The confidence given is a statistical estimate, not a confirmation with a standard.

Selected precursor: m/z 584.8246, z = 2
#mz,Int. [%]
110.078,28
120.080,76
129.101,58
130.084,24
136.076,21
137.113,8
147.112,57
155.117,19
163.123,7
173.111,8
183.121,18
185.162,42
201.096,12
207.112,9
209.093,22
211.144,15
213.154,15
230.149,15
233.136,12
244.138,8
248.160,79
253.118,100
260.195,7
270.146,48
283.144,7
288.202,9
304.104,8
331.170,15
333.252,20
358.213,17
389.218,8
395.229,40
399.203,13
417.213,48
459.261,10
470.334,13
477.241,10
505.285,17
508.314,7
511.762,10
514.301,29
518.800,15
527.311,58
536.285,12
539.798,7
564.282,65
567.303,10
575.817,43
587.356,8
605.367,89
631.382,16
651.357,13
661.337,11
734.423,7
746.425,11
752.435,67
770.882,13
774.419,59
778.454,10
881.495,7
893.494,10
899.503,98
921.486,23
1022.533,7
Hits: {"[+26.0157]-DKFFPLFTK": "highly likely"}
Modified residues: an acetaldehyde adduct on the N-terminus; Mass error: +1.6 ppm; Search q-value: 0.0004; Protein's organism: Heligmosomoides polygyrus; Neutral mass: 1167.635 Da
Peak assignments:
120.080,immonium F
129.101,y1-H2O
130.084,y1-NH3
147.112,y1
211.144,int(PL)
230.149,y2-H2O
248.160,y2
253.118,b2-NH3
270.146,b2
331.170,b5(2+)
358.213,int(FPL)
389.218,a3
395.229,y3
399.203,b3-H2O
417.213,b3
459.261,int(PLFT)
505.285,int(FFPL)
508.314,y4
514.301,y8(2+)
536.285,a4
564.282,b4
575.817,precursor-H2O(2+)
587.356,y5-H2O
605.367,y5
661.337,b5
734.423,y6-H2O
746.425,a6
752.435,y6
774.419,b6
881.495,y7-H2O
893.494,a7
899.503,y7
921.486,b7
1022.533,b8

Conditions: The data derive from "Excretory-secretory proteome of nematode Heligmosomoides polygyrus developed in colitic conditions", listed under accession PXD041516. Organism(s): Heligmosomoides polygyrus bakeri. Recorded for this sample: material: excretory-secretory products; time: L4 stage (6 days post infection). The digesting enzyme was trypsin. Analysis was carried out on LTQ Orbitrap Elite.